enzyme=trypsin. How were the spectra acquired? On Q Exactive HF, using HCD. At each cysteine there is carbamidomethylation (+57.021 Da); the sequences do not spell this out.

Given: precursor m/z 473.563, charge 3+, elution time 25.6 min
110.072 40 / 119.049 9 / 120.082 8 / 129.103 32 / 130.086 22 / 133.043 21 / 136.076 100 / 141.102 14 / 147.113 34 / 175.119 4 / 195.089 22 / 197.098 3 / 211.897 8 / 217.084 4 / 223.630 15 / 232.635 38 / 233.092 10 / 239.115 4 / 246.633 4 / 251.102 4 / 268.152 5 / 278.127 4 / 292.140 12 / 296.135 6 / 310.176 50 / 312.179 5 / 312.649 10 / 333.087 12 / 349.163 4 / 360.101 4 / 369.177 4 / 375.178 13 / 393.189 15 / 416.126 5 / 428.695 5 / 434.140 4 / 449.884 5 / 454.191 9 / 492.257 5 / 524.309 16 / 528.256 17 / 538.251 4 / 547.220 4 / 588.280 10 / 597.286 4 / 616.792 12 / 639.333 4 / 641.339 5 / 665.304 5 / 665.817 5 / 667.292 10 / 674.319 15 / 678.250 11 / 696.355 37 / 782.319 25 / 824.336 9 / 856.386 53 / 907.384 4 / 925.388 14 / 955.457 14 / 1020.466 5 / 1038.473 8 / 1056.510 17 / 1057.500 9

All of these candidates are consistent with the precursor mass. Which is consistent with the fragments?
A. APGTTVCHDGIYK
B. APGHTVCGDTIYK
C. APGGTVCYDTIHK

Answer: B

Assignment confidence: 99%
Peak identities: 136.076 is Imm-Y; 856.386 is y7; 310.176 is y2; 110.072 is Imm-H; 696.355 is y6; 147.113 is y1; 129.103 is y1-H2O; 130.086 is y1-NH3; 195.089 is internal GH; 133.043 is Imm-C(cam); 1056.510 is y9; 524.309 is y4; 393.189 is internal PGHT; 674.319 is y12^2; 141.102 is a2; 955.457 is y8; 292.140 is internal PGH; 616.792 is y11-H2O^2; 333.087 is internal CGD; 588.280 is y10-H2O^2; 296.135 is internal GHT; 449.884 is y12^3; 492.257 is internal PGHTV; 428.695 is y7^2; 665.817 is y12-NH3^2; 597.286 is y10^2; 278.127 is internal GHT-H2O; 239.115 is internal HT; 639.333 is y5; 217.084 is internal DT